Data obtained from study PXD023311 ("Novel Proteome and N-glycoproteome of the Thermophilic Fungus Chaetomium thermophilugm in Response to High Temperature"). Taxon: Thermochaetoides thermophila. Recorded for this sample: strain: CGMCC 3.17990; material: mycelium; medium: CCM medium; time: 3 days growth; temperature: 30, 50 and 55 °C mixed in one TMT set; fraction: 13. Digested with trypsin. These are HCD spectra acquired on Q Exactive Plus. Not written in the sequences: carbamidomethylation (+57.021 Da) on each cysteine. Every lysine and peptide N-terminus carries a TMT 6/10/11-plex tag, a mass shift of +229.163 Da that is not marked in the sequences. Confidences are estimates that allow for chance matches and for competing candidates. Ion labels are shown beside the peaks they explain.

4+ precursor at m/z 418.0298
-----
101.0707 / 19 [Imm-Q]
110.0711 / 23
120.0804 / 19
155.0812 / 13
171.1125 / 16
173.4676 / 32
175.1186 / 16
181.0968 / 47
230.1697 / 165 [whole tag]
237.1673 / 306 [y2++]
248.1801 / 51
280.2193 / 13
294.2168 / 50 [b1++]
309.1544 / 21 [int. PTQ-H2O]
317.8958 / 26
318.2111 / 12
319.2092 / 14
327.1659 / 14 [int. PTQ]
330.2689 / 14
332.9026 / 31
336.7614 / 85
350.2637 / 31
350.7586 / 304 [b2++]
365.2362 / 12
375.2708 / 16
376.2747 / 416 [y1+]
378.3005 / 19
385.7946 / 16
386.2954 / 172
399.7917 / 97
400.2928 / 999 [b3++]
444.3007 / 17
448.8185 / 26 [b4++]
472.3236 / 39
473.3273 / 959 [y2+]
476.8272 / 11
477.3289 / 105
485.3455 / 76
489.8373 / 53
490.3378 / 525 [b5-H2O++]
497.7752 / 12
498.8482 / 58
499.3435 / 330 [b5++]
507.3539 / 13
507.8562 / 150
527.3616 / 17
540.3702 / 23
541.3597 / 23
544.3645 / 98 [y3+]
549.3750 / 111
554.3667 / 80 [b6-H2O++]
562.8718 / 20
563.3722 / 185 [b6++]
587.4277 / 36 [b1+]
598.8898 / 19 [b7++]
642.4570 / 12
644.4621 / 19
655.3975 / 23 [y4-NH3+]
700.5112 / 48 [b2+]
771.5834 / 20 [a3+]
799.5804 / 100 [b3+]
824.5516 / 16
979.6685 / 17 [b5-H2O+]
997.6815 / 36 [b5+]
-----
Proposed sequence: KIVPTQAPK (0.99)
Modifications: only the fixed ones
Chemical formula: C69[13C]12H140N15[15N]3O18
Calculated mass: 1668.0907 Da
Mass error: -0.3 ppm
Matched intensity: 76%
Backbone bonds with an ion: 8 of 8
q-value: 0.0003
From protein: 40S ribosomal protein S26 (CTHT_0018830, G0S2X4)
Neutral mass: 1668.090 Da